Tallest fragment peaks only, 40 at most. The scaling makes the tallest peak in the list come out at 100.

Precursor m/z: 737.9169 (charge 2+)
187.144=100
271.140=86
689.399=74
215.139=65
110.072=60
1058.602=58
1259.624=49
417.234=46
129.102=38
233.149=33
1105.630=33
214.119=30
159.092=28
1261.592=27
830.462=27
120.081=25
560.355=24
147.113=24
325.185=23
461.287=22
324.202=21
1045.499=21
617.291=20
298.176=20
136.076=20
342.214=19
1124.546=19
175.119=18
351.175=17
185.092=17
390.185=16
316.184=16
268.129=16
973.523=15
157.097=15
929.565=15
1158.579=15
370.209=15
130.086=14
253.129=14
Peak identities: 110.072 (immonium H), 214.119 (b2+), 215.139 (y2-H2O+), 233.149 (y2+), 253.129 (b3-H2O+), 271.140 (b3+), 342.214 (a4+), 370.209 (b4+), 417.234 (y4+), 461.287 (internal PLHL), 560.355 (internal PLHLV), 689.399 (internal PLHLVE), 929.565 (b9+), 1058.602 (b10+), 1105.630 (y10+)
Top candidate: VNGVPLHLVEPSTL
Posterior probability: 90%
Calculated mass: 1473.8191 Da; Bond coverage: 6 of 13; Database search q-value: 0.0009; From protein: Small ribosomal subunit protein uS9 (NEMVEDRAFT_v1g245162, A7SGN4); Neutral mass: 1473.819 Da; Specificity: one end was not made by the enzyme; Residues the ladder does not order: V1-N2, P5-V9, P11-S12, T13-L14

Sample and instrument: Derived from Nematostella vectensis. The protease here was trypsin. The mass spectrometer used for acquisition was Q Exactive. Fragments with a clear isotope pattern were recalculated as singly charged ions.